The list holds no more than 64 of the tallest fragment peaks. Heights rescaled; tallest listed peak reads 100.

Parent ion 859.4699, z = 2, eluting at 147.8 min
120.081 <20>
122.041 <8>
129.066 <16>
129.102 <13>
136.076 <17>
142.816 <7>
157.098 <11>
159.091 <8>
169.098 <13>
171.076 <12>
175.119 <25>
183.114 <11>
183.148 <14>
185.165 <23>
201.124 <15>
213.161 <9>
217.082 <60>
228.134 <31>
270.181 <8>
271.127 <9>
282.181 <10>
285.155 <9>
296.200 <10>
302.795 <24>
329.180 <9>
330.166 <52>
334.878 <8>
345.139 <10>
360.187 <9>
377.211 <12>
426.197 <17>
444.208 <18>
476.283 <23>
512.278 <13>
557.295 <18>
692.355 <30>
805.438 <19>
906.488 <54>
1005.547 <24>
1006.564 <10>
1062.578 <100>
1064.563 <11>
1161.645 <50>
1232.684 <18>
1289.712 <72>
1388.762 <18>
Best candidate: TDIVGAVGVTLSEVTTR
ID confidence: very high, 99%
Chemical formula: C73H128N20O27; Monoisotopic mass: 1716.9258 Da; Precursor error: -0.3 ppm; Backbone bonds with an ion: 13 of 16; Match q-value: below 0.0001; Protein's organism: Proteus mirabilis
Explained peaks: 129.066 (GA internal), 129.102 (VG-CO internal), 157.098 (VG internal), 175.119 (y1), 183.114 (VT-H2O internal), 185.165 (IV-CO internal), 201.124 (VT internal), 213.161 (IV internal), 217.082 (b2), 228.134 (VGA internal), 270.181 (IVG internal), 285.155 (GAVG internal), 330.166 (b3), 360.187 (y3-NH3), 377.211 (y3), 476.283 (y4), 557.295 (b6), 692.355 (y6), 805.438 (y7), 906.488 (y8), 1005.547 (y9), 1062.578 (y10), 1161.645 (y11), 1232.684 (y12), 1289.712 (y13), 1388.762 (y14)

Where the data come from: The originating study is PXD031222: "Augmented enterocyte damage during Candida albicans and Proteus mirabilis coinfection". Species in the dataset: Candida albicans and Proteus mirabilis HI4320. The sample: strain: HI4320; medium: KBM cell culture medium; treatment: none (unconditioned medium); time: 5 h. Enzymatic digestion was performed using trypsin. MS used: Q Exactive HF.